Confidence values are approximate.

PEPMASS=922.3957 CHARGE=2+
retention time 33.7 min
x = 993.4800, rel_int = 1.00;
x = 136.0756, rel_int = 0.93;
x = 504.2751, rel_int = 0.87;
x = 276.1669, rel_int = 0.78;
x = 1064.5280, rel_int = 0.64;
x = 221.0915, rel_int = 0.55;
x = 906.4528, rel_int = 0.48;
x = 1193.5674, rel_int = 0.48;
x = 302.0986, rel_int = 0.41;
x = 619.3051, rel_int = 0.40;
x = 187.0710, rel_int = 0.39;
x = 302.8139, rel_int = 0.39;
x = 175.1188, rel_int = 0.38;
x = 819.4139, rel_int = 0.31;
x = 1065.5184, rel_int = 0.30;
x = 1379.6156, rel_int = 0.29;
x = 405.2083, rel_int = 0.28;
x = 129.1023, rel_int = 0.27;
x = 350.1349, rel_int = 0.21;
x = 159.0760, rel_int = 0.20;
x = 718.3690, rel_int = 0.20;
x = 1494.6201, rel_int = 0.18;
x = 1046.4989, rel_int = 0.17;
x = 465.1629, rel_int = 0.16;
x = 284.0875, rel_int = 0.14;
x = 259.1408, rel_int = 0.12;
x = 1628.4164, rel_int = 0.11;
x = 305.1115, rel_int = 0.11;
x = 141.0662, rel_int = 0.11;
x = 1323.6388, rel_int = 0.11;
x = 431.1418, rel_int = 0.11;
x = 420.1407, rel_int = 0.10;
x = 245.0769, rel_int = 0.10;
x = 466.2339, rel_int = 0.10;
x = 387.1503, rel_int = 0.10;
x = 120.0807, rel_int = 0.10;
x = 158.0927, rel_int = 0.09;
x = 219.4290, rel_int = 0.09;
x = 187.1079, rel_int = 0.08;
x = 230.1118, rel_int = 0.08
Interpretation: YGEDGEEASSTVDVETR (0.99)
Modifications: none
Elemental formula: C74H114N20O35
Calculated monoisotopic mass: 1842.7755 Da
Explained intensity: 83%
Cleavages seen: 14 of 16
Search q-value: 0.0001
Source protein: Sphingolipid long chain base-responsive protein PIL1 (ALT_0710, A0AAN4T750)
Measured neutral mass: 1842.777 Da
Cleavage: one end was not made by the enzyme
Order not fixed by the main ion series: Y1-G2, G5-E6
Matched peaks:
- 175.1188: y1 +R
- 276.1669: y2 +T
- 405.2083: y3 +E
- 504.2751: y4 +V
- 619.3051: y5 +D
- 718.3690: y6 +V
- 819.4139: y7 +T
- 906.4528: y8 +S
- 993.4800: y9 +S
- 1064.5280: y10 +A
- 1193.5674: y11 +E
- 1379.6156: y13 +GE
- 221.0915: b2 +YG
- 350.1349: b3 +E
- 465.1629: b4 +D
- 158.0927: y1-NH3
- 259.1408: y2-NH3
- 1046.4989: y10-H2O
- 141.0662: internal AS-H2O
- 159.0760: internal AS
- 187.0710: internal GE
- 245.0769: internal ED
- 284.0875: internal GED-H2O
- 302.0986: internal GED
- 387.1503: internal GEEA
- 431.1418: internal EDGE
- 136.0756: Imm-Y

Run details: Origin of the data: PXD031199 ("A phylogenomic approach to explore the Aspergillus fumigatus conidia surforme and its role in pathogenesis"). The sample: material: conidial surface peptides (trypsin shaving); medium: potato dextrose agar. Digestion enzyme: trypsin. MS used: Q Exactive HF.